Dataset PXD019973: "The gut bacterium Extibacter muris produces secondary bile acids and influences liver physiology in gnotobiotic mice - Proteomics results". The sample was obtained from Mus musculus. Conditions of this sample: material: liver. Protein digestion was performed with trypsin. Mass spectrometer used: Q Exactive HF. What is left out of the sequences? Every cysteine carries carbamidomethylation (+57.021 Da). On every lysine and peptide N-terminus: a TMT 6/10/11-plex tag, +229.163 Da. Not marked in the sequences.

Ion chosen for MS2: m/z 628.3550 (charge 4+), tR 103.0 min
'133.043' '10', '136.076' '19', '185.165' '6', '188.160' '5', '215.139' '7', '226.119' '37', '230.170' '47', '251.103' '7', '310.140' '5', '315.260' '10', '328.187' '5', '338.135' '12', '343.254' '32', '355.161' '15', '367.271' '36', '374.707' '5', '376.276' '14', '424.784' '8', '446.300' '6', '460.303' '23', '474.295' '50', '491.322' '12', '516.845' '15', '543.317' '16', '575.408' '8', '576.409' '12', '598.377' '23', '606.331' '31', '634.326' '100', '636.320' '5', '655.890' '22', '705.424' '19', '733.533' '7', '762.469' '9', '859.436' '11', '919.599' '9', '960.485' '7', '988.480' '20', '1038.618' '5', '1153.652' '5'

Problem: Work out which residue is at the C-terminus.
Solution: K = lysine.

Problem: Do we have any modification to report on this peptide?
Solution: None.

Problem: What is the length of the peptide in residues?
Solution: Residues: 15.

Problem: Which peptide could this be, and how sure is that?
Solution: LMCPQEIVDYIADKK, secure

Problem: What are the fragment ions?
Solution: 376.276 = y1 | 733.533 = y2 | 367.271 = y2++ | 424.784 = y3++ | 919.599 = y4 | 460.303 = y4++ | 516.845 = y5++ | 598.377 = y6++ | 655.890 = y7++ | 705.424 = y8++ | 343.254 = b1 | 474.295 = b2 | 634.326 = b3 | 859.436 = b5 | 988.480 = b6 | 315.260 = a1 | 446.300 = a2 | 606.331 = a3 | 960.485 = a6 | 226.119 = internal PQ | 328.187 = internal IVD | 355.161 = internal PQE | 133.043 = imm(C(cam)) | 136.076 = imm(Y) | 230.170 = whole tag

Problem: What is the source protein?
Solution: Acyl carrier protein, mitochondrial (Ndufab1, Q9CR21), residues 138 to 152.

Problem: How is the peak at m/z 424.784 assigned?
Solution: What appears at m/z 424.784 is y3++, namely the last 3 residues (DKK), charge 2+.